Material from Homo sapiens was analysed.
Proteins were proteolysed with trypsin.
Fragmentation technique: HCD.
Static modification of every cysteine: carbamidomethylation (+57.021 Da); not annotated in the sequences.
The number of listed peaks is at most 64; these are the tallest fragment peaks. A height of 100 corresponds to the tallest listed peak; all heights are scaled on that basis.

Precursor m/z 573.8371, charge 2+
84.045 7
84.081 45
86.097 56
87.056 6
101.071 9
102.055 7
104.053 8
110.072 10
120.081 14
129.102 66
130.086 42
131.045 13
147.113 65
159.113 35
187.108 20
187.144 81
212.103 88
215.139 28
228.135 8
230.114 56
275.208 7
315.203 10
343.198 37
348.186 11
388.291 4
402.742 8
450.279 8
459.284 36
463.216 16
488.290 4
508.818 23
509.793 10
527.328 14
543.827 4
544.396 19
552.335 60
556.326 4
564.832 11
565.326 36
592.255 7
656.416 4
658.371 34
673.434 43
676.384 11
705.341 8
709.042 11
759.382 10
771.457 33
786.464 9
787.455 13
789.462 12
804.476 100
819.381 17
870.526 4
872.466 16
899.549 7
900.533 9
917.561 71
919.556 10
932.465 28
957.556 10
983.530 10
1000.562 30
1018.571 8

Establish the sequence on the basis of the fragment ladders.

The precursor ion at m/z 573.8371 carries charge 2+, so its neutral mass is 1145.660 Da.

y series | from C-terminus | start H2O + H+ (19.018):
y1 147.113: +128.095 = K
y2 275.208: +128.095 = K
y3 388.291: +113.083 = L/I
y4 544.396: +156.105 = R
y5 673.434: +129.038 = E
y6 804.476: +131.042 = M
y7 917.561: +113.085 = L/I
Last y ion to whole peptide (MH+): 229.11 = a gap that may be Q + T (this step gives no order)

b series, N-terminal residue first, counted from a proton (1.007):
b1 131.045: +130.038 = S with the terminal +43.01
b2 230.114: +99.069 = V
b3 343.198: +113.084 = L/I
b ion 759.382: +416.184 = a gap, left open
b ion 872.466: +113.084 = L/I
b ion 1000.562: +128.096 = K
MH+ - H2O - last b ion: 128.09 = K

Match: [Carbamyl]-SVLMERLKK, calculated mass 1145.659 Da. The steps do not tell L from I, so the letters chosen there are not shown by the ladders.

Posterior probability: 99%
Ions assigned:
| m/z | ion |
|---|---|
| 804.476 | y6 |
| 212.103 | b2-H2O |
| 917.561 | y7 |
| 129.102 | y1-H2O |
| 147.113 | y1 |
| 230.114 | b2 |
| 86.097 | imm L/I |
| 84.081 | imm K-NH3 |
| 673.434 | y5 |
| 130.086 | y1-NH3 |
| 343.198 | b3 |
| 565.326 | precursor-NH3^2+ |
| 459.284 | y7^2+ |
| 1000.562 | b8 |
| 508.818 | y8^2+ |
| 544.396 | y4 |
| 872.466 | b7 |
| 527.328 | internal ERLK |
| 787.455 | y6-NH3 |
| 131.045 | b1 |
| 564.832 | precursor-H2O^2+ |
| 759.382 | b6 |
| 983.530 | b8-NH3 |
| 315.203 | a3 |
| 786.464 | y6-H2O |
| 900.533 | y7-NH3 |
| 402.742 | y6^2+ |
| 450.279 | y7-H2O^2+ |
| 104.053 | imm M |
| 275.208 | y2 |
| 102.055 | imm E |
| 899.549 | y7-H2O |
| 84.045 | imm E-H2O |
| 388.291 | y3 |